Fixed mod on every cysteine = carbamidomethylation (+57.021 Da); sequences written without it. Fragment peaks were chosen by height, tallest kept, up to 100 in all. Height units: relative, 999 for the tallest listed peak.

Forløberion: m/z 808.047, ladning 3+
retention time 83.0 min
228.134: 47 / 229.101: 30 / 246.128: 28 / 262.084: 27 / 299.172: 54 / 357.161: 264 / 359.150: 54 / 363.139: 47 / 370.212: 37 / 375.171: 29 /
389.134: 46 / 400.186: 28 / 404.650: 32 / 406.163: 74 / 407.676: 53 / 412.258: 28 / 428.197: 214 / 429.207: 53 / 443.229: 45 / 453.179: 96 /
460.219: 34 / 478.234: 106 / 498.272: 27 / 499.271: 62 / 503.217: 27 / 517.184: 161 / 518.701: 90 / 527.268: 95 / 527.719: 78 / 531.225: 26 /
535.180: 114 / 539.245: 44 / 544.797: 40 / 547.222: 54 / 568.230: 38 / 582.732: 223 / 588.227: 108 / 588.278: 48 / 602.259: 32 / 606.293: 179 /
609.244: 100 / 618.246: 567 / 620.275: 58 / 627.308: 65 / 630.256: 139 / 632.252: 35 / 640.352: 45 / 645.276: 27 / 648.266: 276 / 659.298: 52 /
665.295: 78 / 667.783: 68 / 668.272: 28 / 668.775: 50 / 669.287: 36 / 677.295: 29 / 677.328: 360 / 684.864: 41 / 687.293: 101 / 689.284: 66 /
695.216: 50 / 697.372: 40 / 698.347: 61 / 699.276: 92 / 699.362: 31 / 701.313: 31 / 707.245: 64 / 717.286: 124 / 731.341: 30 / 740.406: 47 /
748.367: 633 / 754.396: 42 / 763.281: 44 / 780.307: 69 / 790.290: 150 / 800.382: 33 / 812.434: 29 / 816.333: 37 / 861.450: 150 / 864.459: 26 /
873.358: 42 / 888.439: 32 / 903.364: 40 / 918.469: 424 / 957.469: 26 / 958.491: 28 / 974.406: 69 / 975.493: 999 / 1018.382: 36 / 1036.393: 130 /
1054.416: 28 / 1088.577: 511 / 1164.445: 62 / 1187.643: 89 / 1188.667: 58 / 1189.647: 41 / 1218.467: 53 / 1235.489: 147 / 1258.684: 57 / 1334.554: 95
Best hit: TCTGDLCPMQAVIGGIAAQEAMK (50%); alternatively TCTGDLCPMQAVLGGIAAQEAMK (50%)
Neutral mass: 2421.119 Da
Fragment annotation for the first candidate: y4 = 478.234; y5 = 606.293; y6 = 677.328; y7 = 748.367; y8 = 861.450; y9 = 918.469; y10 = 975.493; y11 = 1088.577; y11^2+ = 544.797; y12 = 1187.643; y13 = 1258.684; b2 = 262.084; b5 = 535.180; b6 = 648.266; b9 = 1036.393; b10 = 1164.445; b11 = 1235.489; b12 = 1334.554; y4-H2O = 460.219; y5-H2O = 588.278; y7-NH3 = 731.341; y14-H2O^2+ = 684.864; b6-H2O = 630.256; b7-H2O = 790.290; b9-H2O = 1018.382; b11-NH3 = 1218.467; a6 = 620.275; internal IGG = 228.134; internal PM = 229.101; internal QAV = 299.172; internal PMQ = 357.161; internal CPM = 389.134; internal AAQE = 400.186; internal QAVI = 412.258; internal PMQA = 428.197; internal PMQAV = 527.268; internal PMQAVI = 640.352

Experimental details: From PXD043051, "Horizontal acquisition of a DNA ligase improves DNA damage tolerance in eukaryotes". Origin (species): Adineta vaga. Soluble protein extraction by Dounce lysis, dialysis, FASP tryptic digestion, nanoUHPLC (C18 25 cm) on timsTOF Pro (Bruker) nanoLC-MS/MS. Experimental condition: material: whole animal soluble protein extract. Digestion was done with trypsin. Instrument of acquisition: timsTOF Pro.